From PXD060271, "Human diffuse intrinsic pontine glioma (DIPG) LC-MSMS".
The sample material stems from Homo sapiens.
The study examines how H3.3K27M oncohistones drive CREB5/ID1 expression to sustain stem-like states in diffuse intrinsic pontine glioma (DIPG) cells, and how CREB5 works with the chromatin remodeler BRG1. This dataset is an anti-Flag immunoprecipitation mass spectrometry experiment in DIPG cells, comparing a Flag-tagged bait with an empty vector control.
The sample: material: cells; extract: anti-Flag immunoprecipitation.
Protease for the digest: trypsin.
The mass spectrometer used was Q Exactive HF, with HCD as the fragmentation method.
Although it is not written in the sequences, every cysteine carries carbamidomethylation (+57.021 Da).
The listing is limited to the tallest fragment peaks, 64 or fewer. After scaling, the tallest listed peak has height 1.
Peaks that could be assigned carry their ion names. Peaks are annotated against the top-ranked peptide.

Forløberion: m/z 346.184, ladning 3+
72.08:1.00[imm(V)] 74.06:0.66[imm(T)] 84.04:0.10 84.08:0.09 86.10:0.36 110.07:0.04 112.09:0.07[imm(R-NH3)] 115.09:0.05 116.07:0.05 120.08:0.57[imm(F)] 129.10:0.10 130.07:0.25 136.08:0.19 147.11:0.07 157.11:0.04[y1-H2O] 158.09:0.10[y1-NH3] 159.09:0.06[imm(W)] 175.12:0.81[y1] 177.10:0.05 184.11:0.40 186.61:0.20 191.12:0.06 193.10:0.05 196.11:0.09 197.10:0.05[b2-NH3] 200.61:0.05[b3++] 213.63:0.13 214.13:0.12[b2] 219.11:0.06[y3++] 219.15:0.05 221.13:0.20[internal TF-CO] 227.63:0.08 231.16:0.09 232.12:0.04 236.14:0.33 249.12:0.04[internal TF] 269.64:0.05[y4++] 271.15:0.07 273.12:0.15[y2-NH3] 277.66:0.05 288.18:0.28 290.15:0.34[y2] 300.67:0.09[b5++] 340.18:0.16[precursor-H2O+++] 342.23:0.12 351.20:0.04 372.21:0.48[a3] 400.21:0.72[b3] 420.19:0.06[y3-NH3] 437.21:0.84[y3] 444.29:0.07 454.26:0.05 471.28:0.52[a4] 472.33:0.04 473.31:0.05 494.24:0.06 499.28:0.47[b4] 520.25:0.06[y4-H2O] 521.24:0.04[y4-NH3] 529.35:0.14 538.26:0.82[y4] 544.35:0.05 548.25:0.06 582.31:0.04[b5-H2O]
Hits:
* RGWVTFDR, 0.99
Mods: none
Calculated monoisotopic mass: 1035.5250 Da
Intensity explained: 69%
Bond coverage: 6 of 7
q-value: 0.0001
Protein: Serrate RNA effector molecule homolog (SRRT, Q9BXP5)
Species: Homo sapiens
Observed mass: 1035.530 Da
Residues whose order the peaks leave open: R1-G2